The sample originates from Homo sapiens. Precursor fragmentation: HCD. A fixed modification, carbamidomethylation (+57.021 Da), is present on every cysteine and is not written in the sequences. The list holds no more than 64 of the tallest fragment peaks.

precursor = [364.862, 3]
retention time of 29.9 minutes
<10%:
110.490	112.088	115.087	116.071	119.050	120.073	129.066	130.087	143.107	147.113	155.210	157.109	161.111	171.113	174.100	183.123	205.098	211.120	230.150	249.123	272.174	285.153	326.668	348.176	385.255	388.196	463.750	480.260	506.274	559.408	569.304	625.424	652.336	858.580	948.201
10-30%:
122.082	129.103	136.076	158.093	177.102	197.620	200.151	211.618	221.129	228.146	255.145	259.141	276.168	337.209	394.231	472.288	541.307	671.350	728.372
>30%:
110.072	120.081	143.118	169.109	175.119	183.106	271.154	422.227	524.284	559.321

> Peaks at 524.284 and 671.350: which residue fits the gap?
Peak-to-peak difference 147.066; matches phenylalanine (F), residue mass 147.068.

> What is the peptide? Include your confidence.
RAHGFTFTR - 0.99

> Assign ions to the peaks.
imm(H) = 110.072 | imm(R-NH3) = 112.088 | imm(F) = 120.081 | y1-H2O = 157.109 | y1-NH3 = 158.093 | b3-H2O(2+) = 174.100 | y1 = 175.119 | int(GF-CO) = 177.102 | b3(2+) = 183.106 | a2 = 200.151 | int(GF) = 205.098 | b2-NH3 = 211.120 | b4(2+) = 211.618 | int(FT-CO) = 221.129 | b2 = 228.146 | int(FT) = 249.123 | y2-NH3 = 259.141 | y2 = 276.168 | b5(2+) = 285.153 | b6-H2O(2+) = 326.668 | a3 = 337.209 | b3-NH3 = 348.176 | a4 = 394.231 | b4 = 422.227 | y4-H2O = 506.274 | y4 = 524.284 | b5 = 569.304 | b6-H2O = 652.336 | y5 = 671.350 | y6 = 728.372

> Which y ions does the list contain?
y1, y2, y4, y5 and y6.

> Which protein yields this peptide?
Pyruvate dehydrogenase E1 component subunit alpha, somatic form, mitochondrial (PDHA1, P08559), residues 119 to 127.

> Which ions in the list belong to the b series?
b2, b3, b4 and b5.

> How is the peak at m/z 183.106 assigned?
The annotation at m/z 183.106 is b3(2+), which stands for the first 3 residues (RAH), charge 2+.